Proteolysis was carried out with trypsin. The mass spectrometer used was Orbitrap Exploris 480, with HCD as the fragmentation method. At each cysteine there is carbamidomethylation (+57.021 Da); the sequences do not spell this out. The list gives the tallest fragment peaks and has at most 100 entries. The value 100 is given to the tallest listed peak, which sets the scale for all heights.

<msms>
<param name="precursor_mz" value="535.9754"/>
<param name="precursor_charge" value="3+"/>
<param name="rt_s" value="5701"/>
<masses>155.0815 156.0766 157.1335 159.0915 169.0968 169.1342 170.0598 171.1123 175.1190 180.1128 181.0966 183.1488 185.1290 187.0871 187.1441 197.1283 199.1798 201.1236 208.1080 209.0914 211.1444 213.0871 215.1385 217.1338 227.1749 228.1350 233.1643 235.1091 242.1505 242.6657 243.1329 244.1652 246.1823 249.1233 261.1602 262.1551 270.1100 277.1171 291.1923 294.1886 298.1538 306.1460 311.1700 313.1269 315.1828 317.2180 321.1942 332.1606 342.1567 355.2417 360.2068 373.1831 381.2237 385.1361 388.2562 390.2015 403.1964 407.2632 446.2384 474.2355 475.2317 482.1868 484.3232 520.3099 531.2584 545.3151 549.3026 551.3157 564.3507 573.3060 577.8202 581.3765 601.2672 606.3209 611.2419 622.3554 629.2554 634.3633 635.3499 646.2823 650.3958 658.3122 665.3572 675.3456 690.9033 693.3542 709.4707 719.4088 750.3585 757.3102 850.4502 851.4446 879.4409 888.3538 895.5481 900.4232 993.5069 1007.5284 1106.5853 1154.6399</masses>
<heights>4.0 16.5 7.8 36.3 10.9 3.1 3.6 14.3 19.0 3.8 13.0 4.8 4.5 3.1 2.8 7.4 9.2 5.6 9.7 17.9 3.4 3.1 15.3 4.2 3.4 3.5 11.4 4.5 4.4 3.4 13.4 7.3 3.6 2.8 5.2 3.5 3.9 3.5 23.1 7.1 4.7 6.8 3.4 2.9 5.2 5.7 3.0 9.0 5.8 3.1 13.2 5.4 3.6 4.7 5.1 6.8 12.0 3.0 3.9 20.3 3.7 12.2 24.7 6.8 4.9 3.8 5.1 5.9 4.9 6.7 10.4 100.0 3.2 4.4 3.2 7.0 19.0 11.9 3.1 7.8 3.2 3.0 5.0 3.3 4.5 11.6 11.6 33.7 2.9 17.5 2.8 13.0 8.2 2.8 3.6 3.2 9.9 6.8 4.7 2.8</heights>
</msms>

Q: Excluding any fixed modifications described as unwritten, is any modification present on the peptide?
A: No, nothing to report.

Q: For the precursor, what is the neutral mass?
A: 1604.904 Da, found by subtracting 1.00728 from the m/z and multiplying the difference by 3.

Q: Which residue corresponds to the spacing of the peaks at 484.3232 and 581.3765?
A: A difference of 97.0533 is observed; it matches proline (P), residue mass 97.0528.

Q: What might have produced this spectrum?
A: QPILDGSWKPPVIR
Match confidence: confident, 99%

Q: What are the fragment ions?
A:
- y1 +R, 175.1190
- y4 +PVI, 484.3232
- y4^2+, 242.6657
- y5 +P, 581.3765
- y5^2+, 291.1923
- y6 +K, 709.4707
- y6^2+, 355.2417
- y7 +W, 895.5481
- y9^2+ +GS, 520.3099
- y10 +D, 1154.6399
- y10^2+, 577.8202
- y11^2+ +L, 634.3633
- y12^2+ +I, 690.9033
- y5-17, 564.3507
- b2-18, 208.1080
- b2-17, 209.0914
- b3-18, 321.1942
- b5-18, 549.3026
- b6-18, 606.3209
- b7-18, 693.3542
- b8-18, 879.4409
- b9-18, 1007.5284
- internal PPVI, 407.2632
- Imm-W, 159.0915

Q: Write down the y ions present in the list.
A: y1, y4, y5, y6, y7, y9, y10, y11 and y12.

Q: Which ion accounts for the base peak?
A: m/z 581.3765 = y5; the last 5 residues (PPVIR), charge 1+.

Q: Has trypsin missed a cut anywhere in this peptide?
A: Count: 0.

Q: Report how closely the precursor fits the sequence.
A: From the calculated m/z, 535.9752, an error of +0.3 ppm follows.